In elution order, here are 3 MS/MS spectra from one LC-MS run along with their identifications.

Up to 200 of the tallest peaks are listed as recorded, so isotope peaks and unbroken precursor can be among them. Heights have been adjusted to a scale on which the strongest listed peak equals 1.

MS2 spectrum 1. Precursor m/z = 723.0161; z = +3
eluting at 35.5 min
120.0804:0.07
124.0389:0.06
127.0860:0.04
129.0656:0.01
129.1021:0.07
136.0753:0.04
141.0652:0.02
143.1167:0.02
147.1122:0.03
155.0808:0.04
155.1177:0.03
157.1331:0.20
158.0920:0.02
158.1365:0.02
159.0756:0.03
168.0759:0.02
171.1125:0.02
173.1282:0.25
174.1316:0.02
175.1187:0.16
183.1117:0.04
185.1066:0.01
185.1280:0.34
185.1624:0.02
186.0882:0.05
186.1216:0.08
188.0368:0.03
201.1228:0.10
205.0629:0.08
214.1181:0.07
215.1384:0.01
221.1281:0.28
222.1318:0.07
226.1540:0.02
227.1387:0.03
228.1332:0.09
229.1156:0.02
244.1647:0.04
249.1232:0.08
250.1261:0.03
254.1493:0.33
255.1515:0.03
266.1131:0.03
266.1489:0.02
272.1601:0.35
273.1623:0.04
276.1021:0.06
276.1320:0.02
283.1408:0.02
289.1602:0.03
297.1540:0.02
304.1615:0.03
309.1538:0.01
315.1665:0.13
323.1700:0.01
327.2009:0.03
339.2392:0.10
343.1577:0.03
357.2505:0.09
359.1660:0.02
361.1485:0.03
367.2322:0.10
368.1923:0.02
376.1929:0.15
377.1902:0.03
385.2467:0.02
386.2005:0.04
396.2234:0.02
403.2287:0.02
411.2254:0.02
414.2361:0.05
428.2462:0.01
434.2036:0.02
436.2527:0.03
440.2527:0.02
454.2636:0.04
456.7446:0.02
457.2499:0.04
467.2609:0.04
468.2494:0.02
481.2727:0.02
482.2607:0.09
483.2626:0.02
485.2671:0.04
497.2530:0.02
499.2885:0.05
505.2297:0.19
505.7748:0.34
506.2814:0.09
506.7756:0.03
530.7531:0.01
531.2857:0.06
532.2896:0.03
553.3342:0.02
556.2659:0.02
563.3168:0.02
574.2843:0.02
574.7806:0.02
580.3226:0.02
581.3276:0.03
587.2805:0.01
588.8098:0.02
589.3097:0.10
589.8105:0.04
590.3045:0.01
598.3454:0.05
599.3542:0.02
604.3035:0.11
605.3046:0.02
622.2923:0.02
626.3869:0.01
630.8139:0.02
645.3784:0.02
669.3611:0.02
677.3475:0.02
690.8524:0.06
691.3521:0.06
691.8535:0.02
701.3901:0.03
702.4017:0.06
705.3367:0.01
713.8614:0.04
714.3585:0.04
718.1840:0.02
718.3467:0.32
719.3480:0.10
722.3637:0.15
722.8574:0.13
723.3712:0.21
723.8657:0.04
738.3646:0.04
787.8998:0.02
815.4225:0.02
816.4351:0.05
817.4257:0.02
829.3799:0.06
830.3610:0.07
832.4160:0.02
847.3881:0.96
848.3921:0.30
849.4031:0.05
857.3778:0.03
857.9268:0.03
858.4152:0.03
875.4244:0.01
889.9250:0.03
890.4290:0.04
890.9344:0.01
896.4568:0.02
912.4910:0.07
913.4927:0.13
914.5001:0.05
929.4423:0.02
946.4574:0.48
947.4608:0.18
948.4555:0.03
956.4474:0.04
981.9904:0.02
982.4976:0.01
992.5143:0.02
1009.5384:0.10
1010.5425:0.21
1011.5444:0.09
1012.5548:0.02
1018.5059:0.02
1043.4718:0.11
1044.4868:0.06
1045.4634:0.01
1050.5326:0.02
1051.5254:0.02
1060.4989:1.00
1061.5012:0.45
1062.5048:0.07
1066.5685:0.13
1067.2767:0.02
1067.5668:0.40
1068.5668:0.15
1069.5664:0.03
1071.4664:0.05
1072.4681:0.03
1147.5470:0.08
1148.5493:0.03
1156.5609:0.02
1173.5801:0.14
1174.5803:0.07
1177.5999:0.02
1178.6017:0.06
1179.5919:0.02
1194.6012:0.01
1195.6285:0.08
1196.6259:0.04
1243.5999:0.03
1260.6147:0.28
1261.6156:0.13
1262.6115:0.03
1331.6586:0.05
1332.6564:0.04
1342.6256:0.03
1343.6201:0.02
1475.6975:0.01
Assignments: 175.1187 y1 +R | 563.3168 y5 | 1147.5470 y10 | 574.2843 y10++ | 1260.6147 y11 +L | 630.8139 y11++ | 738.3646 y13++ +SQ | 787.8998 y14++ +V | 889.9250 y16++ +GM(ox) | 946.4574 y17++ +L | 981.9904 y18++ +A | 205.0629 b2 +GM(ox) | 276.1021 b3 +A | 1475.6975 b14 | 158.0920 y1-NH3 | 1243.5999 y11-NH3 | 857.9268 y16-CH4SO++ | 141.0652 b2-CH4SO | 1342.6256 b13-H2O | 574.7806 y10++ M+1 | 890.4290 y16++ M+1 | 890.9344 y16++ M+2 | 982.4976 y18++ M+1 | 1148.5493 y10 M+1 | 1261.6156 y11 M+1 | 1262.6115 y11 M+2 | 1343.6201 b13-H2O M+1
Candidate peptides:
1) GM(ox)ALGM(ox)VSQLPDKDETSISR (fairly confident, 90%)
Explained intensity: 12%
Backbone bonds with an ion: 10 of 19
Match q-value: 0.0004
Likely also present: LASINVENVESNR (2+, m/z 722.87): 185.1280 b2 | 272.1601 b3 | 289.1602 y2 | 376.1929 y3 | 505.2297 y4 | 604.3035 y5 | 718.3467 y6 | 847.3881 y7 | 1060.4989 y9 | 1173.5801 y10

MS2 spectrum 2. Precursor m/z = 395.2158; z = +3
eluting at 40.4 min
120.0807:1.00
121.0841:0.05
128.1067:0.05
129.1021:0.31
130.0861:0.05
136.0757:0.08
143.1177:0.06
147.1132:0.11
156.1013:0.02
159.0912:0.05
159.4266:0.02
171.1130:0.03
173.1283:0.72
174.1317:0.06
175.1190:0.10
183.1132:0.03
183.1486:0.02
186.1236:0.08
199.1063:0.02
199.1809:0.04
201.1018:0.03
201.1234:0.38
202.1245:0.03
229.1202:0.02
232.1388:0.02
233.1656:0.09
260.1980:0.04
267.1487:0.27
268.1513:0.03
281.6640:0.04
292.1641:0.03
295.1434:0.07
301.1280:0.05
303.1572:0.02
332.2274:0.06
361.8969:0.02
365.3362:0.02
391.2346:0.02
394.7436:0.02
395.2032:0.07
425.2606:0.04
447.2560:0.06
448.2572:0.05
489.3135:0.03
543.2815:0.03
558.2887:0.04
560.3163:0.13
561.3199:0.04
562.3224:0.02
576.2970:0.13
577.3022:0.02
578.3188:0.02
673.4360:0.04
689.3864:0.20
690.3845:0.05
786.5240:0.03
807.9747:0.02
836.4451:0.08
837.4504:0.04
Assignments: 147.1132 y1 +K | 332.2274 y3 +GK | 447.2560 y4 +D | 576.2970 y5 +E | 689.3864 y6 +I | 836.4451 y7 +F | 201.1234 b2 +SI | 129.1021 y1-H2O | 130.0861 y1-NH3 | 558.2887 y5-H2O | 183.1132 b2-H2O | 173.1283 a2 | 186.1236 internal GK | 267.1487 internal FF-CO | 295.1434 internal FF | 120.0807 imm. F | 121.0841 imm. F M+1 | 174.1317 a2 M+1 | 202.1245 b2 M+1 | 268.1513 internal FF-CO M+1 | 577.3022 y5 M+1 | 690.3845 y6 M+1 | 837.4504 y7 M+1
Candidate peptides:
1) SIFFIEDGKK (confident, 99%)
Explained intensity: 73%
Backbone bonds with an ion: 7 of 9
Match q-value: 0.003

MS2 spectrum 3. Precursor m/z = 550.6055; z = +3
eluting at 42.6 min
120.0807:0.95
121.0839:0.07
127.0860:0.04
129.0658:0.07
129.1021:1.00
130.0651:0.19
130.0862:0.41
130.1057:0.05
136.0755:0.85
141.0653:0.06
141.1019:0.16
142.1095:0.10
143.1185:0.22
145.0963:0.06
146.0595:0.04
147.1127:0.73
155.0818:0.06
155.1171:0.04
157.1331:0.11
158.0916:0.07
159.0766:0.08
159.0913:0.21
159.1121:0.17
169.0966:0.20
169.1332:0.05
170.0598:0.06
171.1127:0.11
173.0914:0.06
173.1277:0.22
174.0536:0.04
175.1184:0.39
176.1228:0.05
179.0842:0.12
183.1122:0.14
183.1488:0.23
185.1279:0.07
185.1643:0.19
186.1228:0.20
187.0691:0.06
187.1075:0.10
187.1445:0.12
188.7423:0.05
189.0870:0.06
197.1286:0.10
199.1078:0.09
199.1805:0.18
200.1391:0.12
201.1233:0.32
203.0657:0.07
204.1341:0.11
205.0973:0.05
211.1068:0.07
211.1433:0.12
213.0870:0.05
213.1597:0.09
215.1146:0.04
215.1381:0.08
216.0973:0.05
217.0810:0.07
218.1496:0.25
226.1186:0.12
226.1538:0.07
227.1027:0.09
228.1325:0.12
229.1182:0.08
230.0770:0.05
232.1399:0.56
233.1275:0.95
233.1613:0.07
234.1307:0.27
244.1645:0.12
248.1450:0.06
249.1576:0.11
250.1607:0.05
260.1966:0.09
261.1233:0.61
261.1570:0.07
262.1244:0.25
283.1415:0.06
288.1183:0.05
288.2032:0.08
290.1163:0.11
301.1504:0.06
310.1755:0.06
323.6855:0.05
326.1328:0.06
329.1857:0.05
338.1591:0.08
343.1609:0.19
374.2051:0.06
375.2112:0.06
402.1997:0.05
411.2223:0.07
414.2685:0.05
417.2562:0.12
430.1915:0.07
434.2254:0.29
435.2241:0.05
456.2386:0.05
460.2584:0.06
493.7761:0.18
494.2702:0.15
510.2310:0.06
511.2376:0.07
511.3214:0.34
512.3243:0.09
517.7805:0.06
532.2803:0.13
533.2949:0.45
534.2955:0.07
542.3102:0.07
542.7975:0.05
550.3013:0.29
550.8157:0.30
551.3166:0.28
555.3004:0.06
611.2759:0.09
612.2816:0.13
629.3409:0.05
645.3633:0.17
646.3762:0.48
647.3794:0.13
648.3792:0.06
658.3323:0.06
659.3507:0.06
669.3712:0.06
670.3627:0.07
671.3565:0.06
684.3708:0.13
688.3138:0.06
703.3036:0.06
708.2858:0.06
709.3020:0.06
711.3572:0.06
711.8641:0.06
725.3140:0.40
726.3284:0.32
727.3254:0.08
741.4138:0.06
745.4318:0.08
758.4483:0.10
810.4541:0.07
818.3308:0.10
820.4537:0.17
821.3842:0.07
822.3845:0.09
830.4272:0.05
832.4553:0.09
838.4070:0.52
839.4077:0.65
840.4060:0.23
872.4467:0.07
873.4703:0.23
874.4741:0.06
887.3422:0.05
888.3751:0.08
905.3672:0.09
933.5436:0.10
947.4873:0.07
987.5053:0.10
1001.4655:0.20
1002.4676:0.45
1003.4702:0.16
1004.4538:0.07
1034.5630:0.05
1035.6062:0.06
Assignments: 147.1127 y1 +K | 218.1496 y2 +A | 434.2254 y4 +SE | 533.2949 y5 +V | 646.3762 y6 +I | 323.6855 y6++ | 745.4318 y7 +V | 947.4873 y9 +DS | 301.1504 b3 +DGK | 402.1997 b4 +T | 703.3036 b6 +DW | 818.3308 b7 +D | 905.3672 b8 +S | 129.1021 y1-H2O | 130.0862 y1-NH3 | 200.1391 y2-H2O | 201.1233 y2-NH3 | 329.1857 y3-H2O | 629.3409 y6-NH3 | 283.1415 b3-H2O | 887.3422 b8-H2O | 374.2051 a4 | 159.0913 imm. W | 130.1057 y1-H2O M+1 | 534.2955 y5 M+1 | 647.3794 y6 M+1 | 648.3792 y6 M+2
Candidate peptides:
1) DGKTDWDSVIVSEAK (confident, 99%)
Explained intensity: 21%
Backbone bonds with an ion: 10 of 14
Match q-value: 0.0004

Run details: Origin (species): Arabidopsis thaliana. The protein sample was treated with trypsin for digestion. Recorded with HCD fragmentation (instrument: Orbitrap Exploris 480).